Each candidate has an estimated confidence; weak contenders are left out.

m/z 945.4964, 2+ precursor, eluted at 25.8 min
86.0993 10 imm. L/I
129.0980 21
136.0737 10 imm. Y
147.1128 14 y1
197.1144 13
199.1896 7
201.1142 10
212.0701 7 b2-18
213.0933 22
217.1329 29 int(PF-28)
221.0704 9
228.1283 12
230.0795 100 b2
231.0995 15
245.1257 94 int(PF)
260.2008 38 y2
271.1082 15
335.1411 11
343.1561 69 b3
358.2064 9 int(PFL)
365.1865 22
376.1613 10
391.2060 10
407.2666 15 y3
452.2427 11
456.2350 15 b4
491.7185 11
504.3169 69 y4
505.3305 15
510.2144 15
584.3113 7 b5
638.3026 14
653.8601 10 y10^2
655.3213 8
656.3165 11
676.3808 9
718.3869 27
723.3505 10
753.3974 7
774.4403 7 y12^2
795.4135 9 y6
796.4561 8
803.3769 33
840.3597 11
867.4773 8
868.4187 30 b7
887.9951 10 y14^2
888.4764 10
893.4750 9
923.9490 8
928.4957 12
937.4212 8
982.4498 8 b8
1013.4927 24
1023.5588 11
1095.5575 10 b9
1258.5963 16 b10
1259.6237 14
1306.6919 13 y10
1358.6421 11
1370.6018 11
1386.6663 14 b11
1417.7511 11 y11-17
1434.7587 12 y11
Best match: DNLLQFHNIYQPFLK
Conf.: 99%
Modified residues: none
Calculated monoisotopic mass: 1888.9836 Da
Matched intensity: 56%
Backbone bonds with an ion: 13 of 14
Stretches of unproven order: F6-H7

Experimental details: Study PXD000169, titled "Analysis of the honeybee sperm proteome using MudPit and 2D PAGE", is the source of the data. Species sampled: Apis mellifera. Recorded for this sample: material: sperm; time: adult male, 2-3 weeks after emergence; method: MudPIT, strong cation exchange then C18, Agilent QTOF. The proteins had been digested by trypsin.